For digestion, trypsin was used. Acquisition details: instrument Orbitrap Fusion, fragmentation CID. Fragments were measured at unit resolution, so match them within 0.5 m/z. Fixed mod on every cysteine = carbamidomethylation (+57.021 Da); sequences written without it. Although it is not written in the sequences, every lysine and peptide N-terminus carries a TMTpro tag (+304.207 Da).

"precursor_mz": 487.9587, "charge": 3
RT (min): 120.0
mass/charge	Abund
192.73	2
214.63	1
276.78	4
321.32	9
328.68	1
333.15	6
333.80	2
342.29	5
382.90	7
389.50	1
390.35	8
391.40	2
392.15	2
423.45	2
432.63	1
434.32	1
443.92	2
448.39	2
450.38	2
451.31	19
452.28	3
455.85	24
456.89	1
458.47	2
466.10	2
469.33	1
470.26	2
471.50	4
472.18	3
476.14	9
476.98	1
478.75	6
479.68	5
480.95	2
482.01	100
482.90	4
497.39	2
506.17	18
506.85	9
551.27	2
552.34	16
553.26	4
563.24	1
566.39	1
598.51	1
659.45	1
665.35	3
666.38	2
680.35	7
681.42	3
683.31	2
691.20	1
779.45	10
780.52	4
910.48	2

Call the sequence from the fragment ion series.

Precursor m/z 487.9587 at 3+ works out to 1460.854 Da neutral mass.

Start at 19.018 (water plus a proton) and follow the y series from the C-terminus:
y1 451.31: +432.29 = K(+304.21)
y2 552.34: +101.03 = T
y3 683.31: +130.97 = M
Delta mass, final y ion to intact peptide (MH+): 778.55 = a gap that this step does not resolve

Reading from the N-terminal end, the b series starts at a proton (1.007):
b1 452.28: +451.27 = F with the terminal +304.21
b3 680.35: +228.07 = possibly D + L/I, or E + V, or M + P, or N + N
b4 779.45: +99.10 = V
Subtracting water and the last b ion from MH+: 664.40 = a gap that this step does not resolve

These singly charged ions give only part of the sequence: F<228.07>VMTK.

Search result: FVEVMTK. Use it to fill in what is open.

228.07 = VE (calculated 228.111)
The whole peptide comes to 1460.856 Da, against 1460.854 measured.

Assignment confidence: firm, 99%
Peaks accounted for:
precursor-H2O+++	482.01
b5++	455.85
y1	451.31
b6++ or y6++	506.17
y2	552.34
b4	779.45
b4++	390.35
b3	680.35
y4-H2O++	382.90
y3++	342.29
y2++	276.78
y2 isotope	553.26
b4 isotope	780.52
b1	452.28
y3-H2O	665.35
b3 isotope	681.42
y3	683.31